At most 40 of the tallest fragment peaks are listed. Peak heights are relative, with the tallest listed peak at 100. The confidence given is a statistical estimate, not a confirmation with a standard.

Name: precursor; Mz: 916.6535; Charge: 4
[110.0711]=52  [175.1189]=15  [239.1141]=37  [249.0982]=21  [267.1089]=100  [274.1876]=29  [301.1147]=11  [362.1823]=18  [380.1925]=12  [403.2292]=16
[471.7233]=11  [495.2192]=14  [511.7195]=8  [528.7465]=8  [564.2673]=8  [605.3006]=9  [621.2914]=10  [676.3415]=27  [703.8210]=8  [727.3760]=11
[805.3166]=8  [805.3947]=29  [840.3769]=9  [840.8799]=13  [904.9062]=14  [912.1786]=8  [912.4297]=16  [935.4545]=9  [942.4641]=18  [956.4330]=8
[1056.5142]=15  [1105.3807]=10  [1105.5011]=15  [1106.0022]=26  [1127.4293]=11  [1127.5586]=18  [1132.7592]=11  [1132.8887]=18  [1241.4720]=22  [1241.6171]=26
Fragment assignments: Imm-H = 110.0711, y1 = 175.1189, a2 = 239.1141, b2-H2O = 249.0982, b2 = 267.1089, y2 = 274.1876, GQD internal = 301.1147, b3-H2O = 362.1823, b3 = 380.1925, y3 = 403.2292, y8++ = 471.7233, b4 = 495.2192, y9++ = 528.7465, y15-NH3++ = 840.3769, y15-NH3++ M+1 = 840.8799
Best candidate: HEIDSYDDRFQSADETGQDLVNANHEASDEVR as its M+1 isotope
Confidence: probable, 90%
Formula: C150H224N46O62; Theoretical neutral mass: 3661.5789 Da; Matched intensity: 50%; Protein's organism: Homo sapiens; Precursor neutral mass: 3662.585 Da (M+1 peak); Order not shown by the fragments: H1-E2, S5-A23, H25-D29

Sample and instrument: Origin (species): Homo sapiens. The sample: clinical group: histologically normal; time: adult; material: lung; extract: SDS-PAGE gel protein fractionation; method: gel fractionation, LTQ Orbitrap Elite; fraction: 04. Proteolysis: trypsin. Spectra were acquired by HCD fragmentation.